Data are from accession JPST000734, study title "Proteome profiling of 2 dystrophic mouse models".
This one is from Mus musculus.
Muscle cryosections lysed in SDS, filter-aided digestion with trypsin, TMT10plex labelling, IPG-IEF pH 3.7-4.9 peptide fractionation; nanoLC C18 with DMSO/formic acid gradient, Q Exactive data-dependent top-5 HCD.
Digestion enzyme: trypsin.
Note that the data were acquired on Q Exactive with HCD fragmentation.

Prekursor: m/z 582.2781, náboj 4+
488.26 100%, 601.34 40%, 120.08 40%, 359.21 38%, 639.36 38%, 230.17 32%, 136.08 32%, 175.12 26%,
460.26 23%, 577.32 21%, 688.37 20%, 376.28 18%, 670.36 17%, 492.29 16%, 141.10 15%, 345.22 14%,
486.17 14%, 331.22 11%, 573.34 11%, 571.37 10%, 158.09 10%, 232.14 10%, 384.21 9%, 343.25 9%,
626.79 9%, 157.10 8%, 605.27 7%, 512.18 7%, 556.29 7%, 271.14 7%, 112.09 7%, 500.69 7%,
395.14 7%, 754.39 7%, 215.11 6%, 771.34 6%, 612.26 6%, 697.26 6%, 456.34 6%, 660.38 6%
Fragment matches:
mz,ion
175.12,y(1) +R
232.14,y(2) +G
345.22,y(3) +I
492.29,y(4) +F
639.36,y(5) +F
771.34,y(14)++
359.21,b(1) +(+229.16)-E
488.26,b(2) +E
601.34,b(3) +L
688.37,b(4) +S
158.09,y(1)-NH3
215.11,y(2)-NH3
670.36,b(4)-H2O
331.22,a(1)
460.26,a(2)
573.34,a(3)
660.38,a(4)
112.09,Imm-R-NH3
120.08,Imm-F
136.08,Imm-Y
230.17,tag ion
Proposed sequence: (+229.16)-EELSPASSGNAVYDFFIGR + a calcium ion in place of two protons (+37.947 Da) (site open), probability 90%
Protein's organism: Mus musculus